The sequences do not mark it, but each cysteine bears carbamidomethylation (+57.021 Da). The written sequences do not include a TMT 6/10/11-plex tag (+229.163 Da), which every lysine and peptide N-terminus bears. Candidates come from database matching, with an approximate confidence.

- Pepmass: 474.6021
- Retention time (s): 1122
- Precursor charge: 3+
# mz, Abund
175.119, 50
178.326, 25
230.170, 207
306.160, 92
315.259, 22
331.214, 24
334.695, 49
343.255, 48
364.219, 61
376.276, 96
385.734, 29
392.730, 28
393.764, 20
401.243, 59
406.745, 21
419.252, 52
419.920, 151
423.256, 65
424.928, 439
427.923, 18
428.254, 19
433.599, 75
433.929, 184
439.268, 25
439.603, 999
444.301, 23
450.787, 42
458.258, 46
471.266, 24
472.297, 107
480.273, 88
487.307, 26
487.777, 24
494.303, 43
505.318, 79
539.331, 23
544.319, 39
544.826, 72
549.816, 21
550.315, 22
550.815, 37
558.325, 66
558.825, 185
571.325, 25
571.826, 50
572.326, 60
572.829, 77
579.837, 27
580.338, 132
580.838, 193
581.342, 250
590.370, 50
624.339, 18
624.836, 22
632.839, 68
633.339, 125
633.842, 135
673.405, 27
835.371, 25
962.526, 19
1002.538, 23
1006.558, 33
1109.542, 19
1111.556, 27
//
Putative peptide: KAQNSEMR
Probability correct: 90%
Precursor error: -1.2 ppm
Bonds covered: 6 of 7
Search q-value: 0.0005
Source protein: Kinesin-like protein KIF2C (KIF2C, Q99661)
Position in protein: 209-216
Taxon: Homo sapiens
Explained peaks: 175.119 y1; 306.160 y2; 835.371 y7; 393.764 b3^2+; 450.787 b4^2+; 494.303 b5^2+; 558.825 b6^2+; 624.339 b7^2+; 549.816 b6-18^2+; 550.315 b6-17^2+; 230.170 tag ion; 624.836 b7^2+ iso1

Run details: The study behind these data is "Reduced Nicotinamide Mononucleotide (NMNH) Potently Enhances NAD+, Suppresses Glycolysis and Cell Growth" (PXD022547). This sample is of Homo sapiens origin. The sample: material: cultured cells. Digestion: trypsin. MS2 spectra: HCD, acquired on Orbitrap Fusion Lumos.